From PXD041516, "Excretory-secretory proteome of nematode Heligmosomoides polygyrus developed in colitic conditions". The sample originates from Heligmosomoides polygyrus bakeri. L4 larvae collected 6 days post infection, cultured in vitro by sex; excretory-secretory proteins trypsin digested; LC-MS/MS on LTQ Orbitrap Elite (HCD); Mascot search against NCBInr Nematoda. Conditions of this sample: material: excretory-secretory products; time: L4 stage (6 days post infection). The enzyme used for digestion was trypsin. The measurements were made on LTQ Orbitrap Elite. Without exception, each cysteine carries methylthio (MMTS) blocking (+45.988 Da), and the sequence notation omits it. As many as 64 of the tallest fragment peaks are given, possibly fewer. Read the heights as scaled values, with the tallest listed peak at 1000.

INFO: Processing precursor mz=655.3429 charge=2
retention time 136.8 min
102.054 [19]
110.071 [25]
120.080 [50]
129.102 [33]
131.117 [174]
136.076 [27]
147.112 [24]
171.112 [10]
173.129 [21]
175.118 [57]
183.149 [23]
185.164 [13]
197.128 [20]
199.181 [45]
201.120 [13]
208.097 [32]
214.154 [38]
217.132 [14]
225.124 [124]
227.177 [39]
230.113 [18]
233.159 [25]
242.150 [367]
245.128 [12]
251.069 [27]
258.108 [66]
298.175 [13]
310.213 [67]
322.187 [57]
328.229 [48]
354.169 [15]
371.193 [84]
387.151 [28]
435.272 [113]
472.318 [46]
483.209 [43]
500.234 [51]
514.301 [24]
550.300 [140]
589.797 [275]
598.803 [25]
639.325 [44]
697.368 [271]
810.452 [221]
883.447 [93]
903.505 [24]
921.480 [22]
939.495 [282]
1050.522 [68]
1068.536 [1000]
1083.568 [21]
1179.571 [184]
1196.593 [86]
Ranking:
#1 IQEELFDIFR, 99%
Calculated mass: 1308.6714 Da; Backbone bonds with an ion: 9 of 9; Observed mass: 1308.671 Da; Stretches of unproven order: none
Identified fragments: 102.054 Imm-E | 120.080 Imm-F | 175.118 y1 | 214.154 a2 | 225.124 b2-NH3 | 230.113 int. QE-CO | 242.150 b2 | 258.108 int. QE | 322.187 y2 | 354.169 b3-NH3 | 371.193 b3 | 387.151 int. QEE | 435.272 y3 | 483.209 b4-NH3 | 500.234 b4 | 550.300 y4 | 589.797 y9-H2O^2 | 598.803 y9^2 | 697.368 y5 | 810.452 y6 | 921.480 y7-H2O | 939.495 y7 | 1050.522 y8-H2O | 1068.536 y8 | 1179.571 y9-NH3 | 1196.593 y9